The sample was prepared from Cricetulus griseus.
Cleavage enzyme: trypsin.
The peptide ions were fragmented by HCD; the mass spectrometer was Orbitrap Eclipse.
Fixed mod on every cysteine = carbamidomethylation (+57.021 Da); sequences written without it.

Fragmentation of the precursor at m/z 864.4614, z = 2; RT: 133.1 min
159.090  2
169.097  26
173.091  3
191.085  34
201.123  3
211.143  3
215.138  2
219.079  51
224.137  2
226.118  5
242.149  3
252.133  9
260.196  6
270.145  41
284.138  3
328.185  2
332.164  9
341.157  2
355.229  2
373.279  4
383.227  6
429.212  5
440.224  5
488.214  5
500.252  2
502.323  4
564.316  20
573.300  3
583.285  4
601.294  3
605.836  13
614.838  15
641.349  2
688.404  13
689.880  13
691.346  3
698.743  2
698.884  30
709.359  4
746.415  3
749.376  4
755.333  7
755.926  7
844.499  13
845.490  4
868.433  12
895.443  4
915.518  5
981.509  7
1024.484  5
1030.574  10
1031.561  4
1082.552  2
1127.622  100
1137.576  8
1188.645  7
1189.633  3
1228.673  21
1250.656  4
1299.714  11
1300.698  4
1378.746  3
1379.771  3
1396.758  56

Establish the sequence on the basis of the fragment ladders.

The neutral mass calculated from the precursor m/z 864.4614 and charge 2+ is 1726.908 Da.

y ladder, starting at 19.018 for water plus a proton, read from the C-terminus:
y2 260.196: +241.178 = maybe K + L/I; order not shown
y3 373.279: +113.083 = L/I
y4 502.323: +129.044 = E
y5 688.404: +186.081 = W
y ion 844.499: +156.095 = maybe R, or G + V; order not shown
y ion 1030.574: +186.075 = W
y ion 1127.622: +97.048 = P
y ion 1228.673: +101.051 = T
y ion 1299.714: +71.041 = A
y ion 1396.758: +97.044 = P
End of the y ladder to MH+: 331.16 = a stretch that the mass alone does not identify

b ladder, starting at 1.007 for a proton, read from the N-terminus:
b2 219.079: +218.072 = maybe A + M(+15.99), or M + S; order not shown
b3 332.164: +113.085 = L/I
b4 429.212: +97.048 = P
b5 500.252: +71.040 = A
b6 601.294: +101.042 = T

Sequence with mass gaps: [218.072]LPATPW[156.095]WEL[241.178]. L is written for L/I.

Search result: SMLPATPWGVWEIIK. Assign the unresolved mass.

The gap of 218.072 is SM, calculated 218.073.
The gap of 156.095 is GV, calculated 156.090.
The gap of 241.178 is IK, calculated 241.179.
Whole peptide: calculated 1726.912 Da, measured 1726.908.

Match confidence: firm
Peak annotations: 159.090 = imm. W; 169.097 = PA internal; 173.091 = AT internal; 191.085 = a2; 211.143 = LP internal; 219.079 = b2; 252.133 = PAT-H2O internal; 260.196 = y2; 270.145 = PAT internal; 284.138 = PW internal; 332.164 = b3; 373.279 = y3; 383.227 = LPAT internal; 429.212 = b4; 500.252 = b5; 502.323 = y4; 564.316 = y9 2+; 583.285 = b6-H2O; 601.294 = b6; 605.836 = y10-H2O 2+; 614.838 = y10 2+; 641.349 = y11-H2O 2+; 688.404 = y5; 689.880 = y12-H2O 2+; 698.884 = y12 2+; 746.415 = y13-H2O 2+; 844.499 = y7; 1030.574 = y8; 1127.622 = y9; 1228.673 = y10; 1299.714 = y11; 1378.746 = y12-H2O; 1396.758 = y12